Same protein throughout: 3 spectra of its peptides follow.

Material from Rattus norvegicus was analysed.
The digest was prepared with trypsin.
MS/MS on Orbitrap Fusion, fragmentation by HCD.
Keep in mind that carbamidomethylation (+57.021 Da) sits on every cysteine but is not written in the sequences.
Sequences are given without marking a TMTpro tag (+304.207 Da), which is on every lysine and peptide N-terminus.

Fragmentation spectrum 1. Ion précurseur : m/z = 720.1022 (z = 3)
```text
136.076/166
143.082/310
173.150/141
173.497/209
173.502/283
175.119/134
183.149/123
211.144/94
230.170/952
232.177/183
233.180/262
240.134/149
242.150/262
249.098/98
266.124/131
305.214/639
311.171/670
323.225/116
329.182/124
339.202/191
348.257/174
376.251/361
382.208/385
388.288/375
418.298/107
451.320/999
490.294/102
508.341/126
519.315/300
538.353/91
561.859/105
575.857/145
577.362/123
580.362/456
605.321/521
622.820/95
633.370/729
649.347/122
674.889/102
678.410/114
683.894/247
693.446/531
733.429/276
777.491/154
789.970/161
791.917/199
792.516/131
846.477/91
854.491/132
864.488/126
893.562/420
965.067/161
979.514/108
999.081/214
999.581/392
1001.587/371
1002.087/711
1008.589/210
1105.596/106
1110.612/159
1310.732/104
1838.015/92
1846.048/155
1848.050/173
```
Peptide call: ANDKLDTVLEK - near certain, 99%
Peaks accounted for: 305.214 [intact tag], 348.257 [a1], 376.251 [b1], 451.320 [y1], 490.294 [b2], 519.315 [b4²⁺], 575.857 [b5²⁺], 580.362 [y2], 605.321 [b3], 633.370 [b6²⁺], 674.889 [b7-H2O²⁺], 683.894 [b7²⁺], 693.446 [y3], 733.429 [b8²⁺], 777.491 [y8²⁺], 789.970 [b9²⁺], 792.516 [y4], 854.491 [b10²⁺], 893.562 [y5], 1008.589 [y6]

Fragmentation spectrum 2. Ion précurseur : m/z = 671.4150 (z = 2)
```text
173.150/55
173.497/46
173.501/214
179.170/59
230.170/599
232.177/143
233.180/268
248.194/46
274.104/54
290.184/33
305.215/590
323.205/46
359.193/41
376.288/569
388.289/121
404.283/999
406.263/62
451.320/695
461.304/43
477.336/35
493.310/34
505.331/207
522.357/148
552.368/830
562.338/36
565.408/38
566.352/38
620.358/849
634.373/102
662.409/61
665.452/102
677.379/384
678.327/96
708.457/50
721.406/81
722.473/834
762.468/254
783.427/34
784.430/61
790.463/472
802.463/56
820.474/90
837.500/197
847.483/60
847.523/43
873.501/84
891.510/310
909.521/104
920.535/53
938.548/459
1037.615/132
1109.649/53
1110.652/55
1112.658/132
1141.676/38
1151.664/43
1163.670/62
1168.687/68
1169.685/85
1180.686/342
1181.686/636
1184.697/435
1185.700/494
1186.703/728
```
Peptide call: VTDGITK - near certain, 99%
Peaks accounted for: 274.104 [internal TDG], 305.215 [intact tag], 376.288 [a1], 404.283 [b1], 451.320 [y1], 477.336 [a2], 505.331 [b2], 552.368 [y2], 620.358 [b3], 662.409 [p-H2O²⁺], 665.452 [y3], 677.379 [b4], 722.473 [y4], 762.468 [a5], 790.463 [b5], 820.474 [y5-NH3], 837.500 [y5], 873.501 [b6-H2O], 891.510 [b6], 920.535 [y6-H2O], 938.548 [y6]

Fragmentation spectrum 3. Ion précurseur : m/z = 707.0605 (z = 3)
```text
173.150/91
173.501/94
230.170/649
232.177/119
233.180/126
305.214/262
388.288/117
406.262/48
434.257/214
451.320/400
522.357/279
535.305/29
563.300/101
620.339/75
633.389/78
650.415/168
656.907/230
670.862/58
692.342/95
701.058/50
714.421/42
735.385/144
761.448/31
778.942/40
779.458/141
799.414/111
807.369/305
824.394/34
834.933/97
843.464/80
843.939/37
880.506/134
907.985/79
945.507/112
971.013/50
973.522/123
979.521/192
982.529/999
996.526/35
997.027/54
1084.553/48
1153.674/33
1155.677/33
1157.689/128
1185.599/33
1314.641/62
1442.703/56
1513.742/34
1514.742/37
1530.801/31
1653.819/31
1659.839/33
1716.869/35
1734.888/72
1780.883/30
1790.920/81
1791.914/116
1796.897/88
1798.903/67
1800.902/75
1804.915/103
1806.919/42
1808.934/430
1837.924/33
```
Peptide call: EEEDKTEQAK - near certain, 99%
Peaks accounted for: 305.214 [intact tag], 406.262 [a1], 434.257 [b1], 451.320 [y1], 522.357 [y2], 535.305 [a2], 563.300 [b2], 620.339 [b5²⁺], 633.389 [y3-NH3], 650.415 [y3], 656.907 [y6²⁺], 670.862 [b6²⁺], 692.342 [b3], 701.058 [p-H2O³⁺], 714.421 [y7²⁺], 735.385 [b7²⁺], 761.448 [y4-H2O], 778.942 [y8²⁺], 779.458 [y4], 799.414 [b8²⁺], 807.369 [b4], 834.933 [b9²⁺], 843.464 [y9²⁺], 880.506 [y5]

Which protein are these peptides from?
Microtubule-associated protein 2 (Map2, P15146).